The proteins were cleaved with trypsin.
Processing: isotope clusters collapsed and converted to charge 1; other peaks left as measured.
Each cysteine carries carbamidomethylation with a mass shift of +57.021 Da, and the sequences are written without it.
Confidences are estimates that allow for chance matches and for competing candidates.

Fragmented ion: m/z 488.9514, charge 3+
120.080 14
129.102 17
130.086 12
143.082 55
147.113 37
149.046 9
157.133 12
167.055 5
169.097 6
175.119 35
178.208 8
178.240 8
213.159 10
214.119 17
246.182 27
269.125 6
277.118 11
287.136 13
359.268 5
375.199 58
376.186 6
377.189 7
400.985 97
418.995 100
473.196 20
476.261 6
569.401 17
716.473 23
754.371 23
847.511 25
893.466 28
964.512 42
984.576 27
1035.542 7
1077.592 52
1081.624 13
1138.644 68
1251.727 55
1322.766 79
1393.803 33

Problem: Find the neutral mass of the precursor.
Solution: That works out to 1463.832 Da: (m/z − 1.00728) × 3.

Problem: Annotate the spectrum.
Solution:
y12 1322.766
y10 1138.644
y11 1251.727
b2 143.082
y1 147.113
y13 1393.803
y2 246.182
y8 984.576
y7 847.511
y6 716.473
y1-H2O 129.102
b3 214.119
y5 569.401
F immonium 120.080
y9 1081.624
y1-NH3 130.086
int LV 213.159
y3 359.268

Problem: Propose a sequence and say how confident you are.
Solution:
1. AAALGPHMFPLLVK	99%

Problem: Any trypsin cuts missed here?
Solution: No.

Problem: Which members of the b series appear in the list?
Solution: b2 and b3.

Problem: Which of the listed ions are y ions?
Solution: y1, y2, y3, y5, y6, y7, y8, y9, y10, y11, y12 and y13.

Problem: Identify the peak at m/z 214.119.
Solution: m/z 214.119 represents b3, namely the first 3 residues (AAA), charge 1+.